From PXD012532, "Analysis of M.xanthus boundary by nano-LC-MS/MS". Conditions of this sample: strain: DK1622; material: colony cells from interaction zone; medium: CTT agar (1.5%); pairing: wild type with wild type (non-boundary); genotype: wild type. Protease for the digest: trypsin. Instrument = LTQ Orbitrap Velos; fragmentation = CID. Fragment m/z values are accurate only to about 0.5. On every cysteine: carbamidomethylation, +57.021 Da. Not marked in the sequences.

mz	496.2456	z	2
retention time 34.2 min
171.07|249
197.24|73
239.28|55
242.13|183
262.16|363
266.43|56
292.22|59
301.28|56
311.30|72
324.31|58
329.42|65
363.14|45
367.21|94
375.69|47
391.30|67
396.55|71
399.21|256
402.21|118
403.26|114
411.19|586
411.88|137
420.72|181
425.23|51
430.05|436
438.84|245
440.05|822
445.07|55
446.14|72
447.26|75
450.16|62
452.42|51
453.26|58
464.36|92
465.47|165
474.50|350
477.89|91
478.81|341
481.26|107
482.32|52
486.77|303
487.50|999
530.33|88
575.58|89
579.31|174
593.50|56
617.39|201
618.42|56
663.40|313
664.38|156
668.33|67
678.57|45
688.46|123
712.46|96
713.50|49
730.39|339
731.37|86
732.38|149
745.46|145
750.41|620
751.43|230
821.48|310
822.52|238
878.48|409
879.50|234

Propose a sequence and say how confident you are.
{"LGASYTHKD": "99%"}

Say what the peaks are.
171.07 is b2, 242.13 is b3, 262.16 is y2, 301.28 is a4, 311.30 is b4-18, 375.69 is y6(2+), 399.21 is y3, 411.19 is y7(2+), 430.05 is b8(2+), 440.05 is y8(2+), 487.50 is precursor-18(2+), 663.40 is y5, 664.38 is y5 M+1, 712.46 is b7-18, 713.50 is b7-18 M+1, 730.39 is b7, 731.37 is b7 M+1, 732.38 is y6-18, 750.41 is y6, 751.43 is y6 M+1, 821.48 is y7, 878.48 is y8, 879.50 is y8 M+1

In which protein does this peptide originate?
TonB-dependent transporter Oar (oar, P38370), residues 782 to 790 (shared; other genes: 1).

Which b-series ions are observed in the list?
b2, b3, b7 and b8.

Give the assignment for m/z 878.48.
At m/z 878.48: y8, corresponding to the last 8 residues (GASYTHKD), charge 1+.